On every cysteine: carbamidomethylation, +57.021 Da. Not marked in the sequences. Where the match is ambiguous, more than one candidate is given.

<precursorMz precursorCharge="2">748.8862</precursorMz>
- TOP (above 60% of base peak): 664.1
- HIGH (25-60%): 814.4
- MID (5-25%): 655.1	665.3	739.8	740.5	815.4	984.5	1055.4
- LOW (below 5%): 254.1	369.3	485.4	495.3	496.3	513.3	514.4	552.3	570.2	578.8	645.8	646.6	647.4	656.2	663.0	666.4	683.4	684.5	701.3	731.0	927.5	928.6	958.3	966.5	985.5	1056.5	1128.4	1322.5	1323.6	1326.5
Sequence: GLP[Oxidation]GTAGLP[Oxidation]GMK[Oxidation]GHR
Confidence in the match: 85%
Runners-up: GLP[Oxidation]GTAGLPGM[Oxidation]K[Oxidation]GHR, probability 15%
Same sequence; the site is what is uncertain.
Mods: oxidation on P3, oxidation on P9 and oxidation on K12; Molecular formula: C62H105N21O20S; Source protein: Collagen alpha-1(I) chain (COL1A1, P02452); Protein positions: 254-268; Stretches of unproven order: G1-L2, P3-T5, A6-G7, G10-K12, G13-R15
Peaks accounted for (top candidate): 369.3 = y3, 570.2 = b7, 655.1 = y13-H2O++, 664.1 = y13++, 683.4 = b8, 684.5 = b8 M+1, 701.3 = y6, 739.8 = precursor-H2O++, 814.4 = y7, 815.4 = y7 M+1, 927.5 = y8, 928.6 = y8 M+1, 984.5 = y9 or b11, 1055.4 = y10, 1056.5 = y10 M+1, 1128.4 = b12

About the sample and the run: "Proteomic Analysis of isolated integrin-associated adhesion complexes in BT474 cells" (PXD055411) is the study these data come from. Species sampled: Homo sapiens. Sample conditions: strain: BT474; material: isolated integrin-associated adhesion complexes. Spectrometer: LTQ FT. Fragment tolerance: 0.5 m/z.